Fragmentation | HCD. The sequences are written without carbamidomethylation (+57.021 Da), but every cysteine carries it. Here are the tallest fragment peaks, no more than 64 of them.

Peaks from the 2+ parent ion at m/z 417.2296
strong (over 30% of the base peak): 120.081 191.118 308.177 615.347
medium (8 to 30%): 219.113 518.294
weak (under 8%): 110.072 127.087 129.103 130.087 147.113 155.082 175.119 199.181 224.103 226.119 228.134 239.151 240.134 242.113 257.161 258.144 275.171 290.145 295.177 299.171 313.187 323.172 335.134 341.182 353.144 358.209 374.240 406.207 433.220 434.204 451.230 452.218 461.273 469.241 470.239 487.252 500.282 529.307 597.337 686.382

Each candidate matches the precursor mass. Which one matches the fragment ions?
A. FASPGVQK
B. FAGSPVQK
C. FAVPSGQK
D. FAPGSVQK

FAPGSVQK, candidate D. b and y ions matched in the spectrum: 7 for A, 7 for B, 6 for C and 9 for D.

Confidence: secure
Fragment assignments:
mz,ion
120.081,imm(F)
127.087,int. PG-CO
129.103,y1-H2O
130.087,y1-NH3
147.113,y1
155.082,int. PG
191.118,a2
219.113,b2
224.103,int. PGS-H2O
226.119,int. APG
228.134,int. VQ
242.113,int. PGS
257.161,y2-H2O
258.144,y2-NH3
275.171,y2
299.171,y6-H2O 2+
308.177,y6 2+
341.182,int. PGSV
374.240,y3
461.273,y4
469.241,int. PGSVQ
500.282,y5-H2O
518.294,y5
597.337,y6-H2O
615.347,y6
686.382,y7